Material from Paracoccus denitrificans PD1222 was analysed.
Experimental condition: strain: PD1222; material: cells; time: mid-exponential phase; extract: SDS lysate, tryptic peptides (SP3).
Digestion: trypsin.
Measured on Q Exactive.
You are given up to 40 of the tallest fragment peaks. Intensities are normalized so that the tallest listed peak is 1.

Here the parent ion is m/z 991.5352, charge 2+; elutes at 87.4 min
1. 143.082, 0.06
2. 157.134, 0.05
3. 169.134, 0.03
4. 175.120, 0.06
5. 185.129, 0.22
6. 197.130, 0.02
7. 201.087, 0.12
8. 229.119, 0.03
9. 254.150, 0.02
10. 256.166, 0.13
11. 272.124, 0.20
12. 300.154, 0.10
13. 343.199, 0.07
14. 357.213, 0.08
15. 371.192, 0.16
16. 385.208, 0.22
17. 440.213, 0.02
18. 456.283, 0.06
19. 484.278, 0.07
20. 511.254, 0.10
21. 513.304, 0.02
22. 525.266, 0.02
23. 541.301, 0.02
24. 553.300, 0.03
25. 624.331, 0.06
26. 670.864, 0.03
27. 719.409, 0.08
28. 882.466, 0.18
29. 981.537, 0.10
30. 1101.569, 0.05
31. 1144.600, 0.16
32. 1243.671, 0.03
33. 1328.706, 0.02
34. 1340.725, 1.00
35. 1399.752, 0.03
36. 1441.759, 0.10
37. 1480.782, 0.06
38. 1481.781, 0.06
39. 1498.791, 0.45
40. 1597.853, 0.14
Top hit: IAAEVGTPVYVYSAATLTR 99%
PTMs: none
Formula: C90H144N22O28
Explained intensity: 92%
Bonds covered: 12 of 18
Stretches of unproven order: I1-A2, S13-T18
Fragment assignments: 143.082 = AA internal; 157.134 = a2; 169.134 = PV-CO internal; 175.120 = y1; 185.129 = b2; 197.130 = PV internal; 201.087 = AE internal; 229.119 = EV internal; 256.166 = b3; 272.124 = AAE internal; 300.154 = AEV internal; 357.213 = a4; 371.192 = AAEV internal; 385.208 = b4; 456.283 = a5; 484.278 = b5; 513.304 = a6; 541.301 = b6; 624.331 = b7-H2O; 670.864 = y12(2+); 719.409 = y7; 882.466 = y8; 981.537 = y9; 1144.600 = y10; 1243.671 = y11; 1340.725 = y12; 1441.759 = y13; 1480.782 = y14-H2O; 1481.781 = y14-NH3; 1498.791 = y14; 1597.853 = y15